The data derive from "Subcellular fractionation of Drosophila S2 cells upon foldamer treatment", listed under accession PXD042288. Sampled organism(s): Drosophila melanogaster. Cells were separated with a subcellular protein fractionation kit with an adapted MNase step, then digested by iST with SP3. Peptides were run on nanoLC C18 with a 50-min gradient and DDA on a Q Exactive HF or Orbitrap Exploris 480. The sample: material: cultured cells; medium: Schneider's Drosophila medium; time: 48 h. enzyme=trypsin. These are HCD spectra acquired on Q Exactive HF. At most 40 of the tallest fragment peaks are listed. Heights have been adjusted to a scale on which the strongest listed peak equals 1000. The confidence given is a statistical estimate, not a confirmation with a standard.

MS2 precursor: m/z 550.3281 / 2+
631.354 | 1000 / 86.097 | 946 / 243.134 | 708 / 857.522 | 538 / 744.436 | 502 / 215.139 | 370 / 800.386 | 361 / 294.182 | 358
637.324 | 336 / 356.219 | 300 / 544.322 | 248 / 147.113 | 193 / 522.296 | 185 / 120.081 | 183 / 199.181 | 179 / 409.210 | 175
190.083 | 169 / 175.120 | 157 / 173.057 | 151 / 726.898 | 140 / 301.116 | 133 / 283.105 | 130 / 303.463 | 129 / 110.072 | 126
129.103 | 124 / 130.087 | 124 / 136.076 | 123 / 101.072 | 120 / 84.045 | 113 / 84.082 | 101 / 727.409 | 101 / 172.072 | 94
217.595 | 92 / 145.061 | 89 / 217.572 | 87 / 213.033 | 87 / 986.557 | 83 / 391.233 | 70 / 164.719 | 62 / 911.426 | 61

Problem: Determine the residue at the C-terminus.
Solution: Arginine (R).

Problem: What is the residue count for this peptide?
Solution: Its length is 10 residues.

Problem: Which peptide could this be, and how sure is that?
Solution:
#1 LELISGALQR (confidence 0.99)

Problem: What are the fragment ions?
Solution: 175.120 = y1 +R | 544.322 = y5 | 631.354 = y6 +S | 744.436 = y7 +I | 857.522 = y8 +L | 986.557 = y9 +E | 243.134 = b2 +LE | 356.219 = b3 +L | 727.409 = y7-17 | 215.139 = a2 | 145.061 = int(SG) | 84.045 = immonium E-18 | 86.097 = immonium L/I | 101.072 = immonium Q
Probably mixed in: DGQYDLDFK [z=2] - 147.113 = y1 | 173.057 = b2 | 294.182 = y2 | 301.116 = b3 | 409.210 = y3 | 522.296 = y4 | 637.324 = y5 | 800.386 = y6